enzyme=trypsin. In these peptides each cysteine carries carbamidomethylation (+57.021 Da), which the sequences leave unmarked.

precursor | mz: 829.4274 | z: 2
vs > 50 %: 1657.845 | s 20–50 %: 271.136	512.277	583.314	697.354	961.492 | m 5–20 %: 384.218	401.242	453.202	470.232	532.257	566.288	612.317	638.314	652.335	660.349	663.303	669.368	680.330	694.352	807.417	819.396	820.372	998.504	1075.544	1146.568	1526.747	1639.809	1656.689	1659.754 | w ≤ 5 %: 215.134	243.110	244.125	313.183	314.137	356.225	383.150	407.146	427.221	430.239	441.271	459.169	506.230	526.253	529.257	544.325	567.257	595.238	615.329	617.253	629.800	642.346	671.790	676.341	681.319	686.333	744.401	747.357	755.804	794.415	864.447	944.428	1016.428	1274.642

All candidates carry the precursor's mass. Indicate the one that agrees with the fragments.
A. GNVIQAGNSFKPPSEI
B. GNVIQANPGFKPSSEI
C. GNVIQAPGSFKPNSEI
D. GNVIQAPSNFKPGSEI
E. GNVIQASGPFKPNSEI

Best fit: B
b and y ion matches: 9 for A, 17 for B, 9 for C, 9 for D and 9 for E.

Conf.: 99%
Fragment matches: [(271.136, "b(3)"), (313.183, "int(IQA)"), (356.225, "a(4)"), (384.218, "b(4)"), (430.239, "int(PGFK)"), (512.277, "b(5)"), (529.257, "y(10)-H2O++"), (532.257, "y(5)"), (566.288, "b(6)-NH3"), (583.314, "b(6)"), (612.317, "b(12)++"), (642.346, "y(6)-H2O"), (660.349, "y(6)"), (680.330, "b(7)-NH3"), (694.352, "y(13)++"), (697.354, "b(7)"), (794.415, "b(8)"), (807.417, "y(7)"), (864.447, "y(8)"), (961.492, "y(9)"), (998.504, "b(10)"), (1075.544, "y(10)"), (1146.568, "y(11)"), (1274.642, "y(12)"), (1526.747, "b(15)"), (1657.845, "p")]